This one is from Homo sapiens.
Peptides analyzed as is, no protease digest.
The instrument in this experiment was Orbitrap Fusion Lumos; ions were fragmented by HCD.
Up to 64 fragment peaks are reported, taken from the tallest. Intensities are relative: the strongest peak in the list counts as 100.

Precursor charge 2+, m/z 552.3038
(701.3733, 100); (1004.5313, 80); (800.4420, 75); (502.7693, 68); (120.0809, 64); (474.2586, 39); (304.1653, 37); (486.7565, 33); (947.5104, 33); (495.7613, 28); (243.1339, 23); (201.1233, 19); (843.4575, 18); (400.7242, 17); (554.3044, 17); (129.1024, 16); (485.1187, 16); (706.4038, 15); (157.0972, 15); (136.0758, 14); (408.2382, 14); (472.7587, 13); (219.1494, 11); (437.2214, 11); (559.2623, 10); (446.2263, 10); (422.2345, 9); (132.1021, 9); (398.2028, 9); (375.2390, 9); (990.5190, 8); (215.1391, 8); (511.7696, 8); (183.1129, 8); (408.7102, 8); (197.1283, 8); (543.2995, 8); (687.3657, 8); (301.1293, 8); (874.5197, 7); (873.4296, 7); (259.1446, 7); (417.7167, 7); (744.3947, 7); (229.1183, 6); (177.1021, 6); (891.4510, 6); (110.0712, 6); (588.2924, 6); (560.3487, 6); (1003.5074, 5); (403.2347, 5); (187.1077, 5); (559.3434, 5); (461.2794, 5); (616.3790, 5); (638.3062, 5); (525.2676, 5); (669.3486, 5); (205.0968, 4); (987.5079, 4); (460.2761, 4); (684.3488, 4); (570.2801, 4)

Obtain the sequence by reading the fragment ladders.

From precursor m/z 552.3038 and charge 2+, the neutral mass comes to 1102.593 Da.

The y series is read from the C-terminus and starts from water plus a proton (19.018):
y1 132.1021: +113.0843 = L/I
y3 398.2028: +266.1007 = tentatively E + H, order unknown
y4 554.3044: +156.1016 = R
y5 701.3733: +147.0689 = F
y6 800.4420: +99.0687 = V
y7 947.5104: +147.0684 = F
y8 1004.5313: +57.0209 = G
End of the y ladder to MH+: 99.07 = V

b series, read from the N-terminus, starting from a proton (1.007):
b(n) 157.0972: +156.0899 = tentatively R, or G + V, order unknown
b(n) 304.1653: +147.0681 = F
b(n) 403.2347: +99.0694 = V
b(n) 706.4038: +303.1691 = tentatively F + R, order unknown
b(n) 843.4575: +137.0537 = H
MH+ less water exceeds the last b ion by 242.13, corresponding to tentatively E + L/I, or K + N, order unknown

Across the two ladders, b 843.4575 to the complement of y 132.1021: 129.05 = E

Answer: the peptide is VGFVFRHEI, with calculated mass 1102.592 Da. The masses do not tell L from I, so that choice is not read from the ladders.

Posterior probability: 0.99
Peak labels: 110.0712 is imm H; 120.0809 is imm F; 129.1024 is a2; 132.1021 is y1; 157.0972 is b2; 177.1021 is GF-CO internal; 205.0968 is GF internal; 243.1339 is y2-H2O; 304.1653 is b3; 375.2390 is a4; 398.2028 is y3; 400.7242 is y6²⁺; 403.2347 is b4; 422.2345 is b7²⁺; 474.2586 is y7²⁺; 486.7565 is b8²⁺; 502.7693 is y8²⁺; 543.2995 is parent-H2O²⁺; 554.3044 is y4; 570.2801 is FRHE internal; 684.3488 is y5-NH3; 701.3733 is y5; 706.4038 is b6; 800.4420 is y6; 843.4575 is b7; 947.5104 is y7; 987.5079 is y8-NH3; 1004.5313 is y8